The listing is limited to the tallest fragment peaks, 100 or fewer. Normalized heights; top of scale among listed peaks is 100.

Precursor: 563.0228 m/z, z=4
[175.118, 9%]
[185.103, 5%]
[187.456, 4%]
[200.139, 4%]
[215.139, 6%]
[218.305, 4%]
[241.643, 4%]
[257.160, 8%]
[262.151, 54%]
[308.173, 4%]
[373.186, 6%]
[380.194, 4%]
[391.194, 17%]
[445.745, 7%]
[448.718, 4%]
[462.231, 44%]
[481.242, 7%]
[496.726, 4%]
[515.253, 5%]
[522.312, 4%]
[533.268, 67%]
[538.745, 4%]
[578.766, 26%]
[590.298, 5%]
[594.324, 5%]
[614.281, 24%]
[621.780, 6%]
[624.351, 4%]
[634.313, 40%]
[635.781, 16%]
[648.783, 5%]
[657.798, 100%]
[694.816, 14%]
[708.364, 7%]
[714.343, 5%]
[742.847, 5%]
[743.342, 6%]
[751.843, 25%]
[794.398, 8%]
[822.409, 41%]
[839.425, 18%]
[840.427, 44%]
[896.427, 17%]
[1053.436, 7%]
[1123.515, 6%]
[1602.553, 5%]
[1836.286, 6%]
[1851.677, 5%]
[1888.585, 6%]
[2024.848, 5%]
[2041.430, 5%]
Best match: LEHTINNLSASGENLTAAESR plus a sodium ion in place of a proton (+21.982 Da), site not determined
Match confidence: 0.90
Not ruled out: none in contention
Source protein: Flagellin (hag, P02968)
Neutral mass: 2248.062 Da
Peaks accounted for: 175.12: y1, 215.14: a2, 262.15: y2, 373.19: y3-H2O, 380.19: b3, 391.19: y3, 462.23: y4, 481.24: b4, 515.25: y5-H2O, 533.27: y5, 578.77: y11 2+, 594.32: b5, 614.28: y12 2+, 634.31: y6, 648.78: y13-H2O 2+, 657.80: y13 2+, 694.82: b13 2+, 708.36: b6, 714.34: y14 2+, 742.85: b14-H2O 2+, 743.34: b14-NH3 2+, 751.84: b14 2+, 822.41: b7

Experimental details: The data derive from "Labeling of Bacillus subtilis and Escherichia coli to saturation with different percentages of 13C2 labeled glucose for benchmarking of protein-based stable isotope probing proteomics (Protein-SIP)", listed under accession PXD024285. Organisms in this study: Escherichia coli and Bacillus subtilis subsp. subtilis 6051-HGW. Digest: trypsin. MS instrument: Q Exactive Plus | fragmentation: HCD.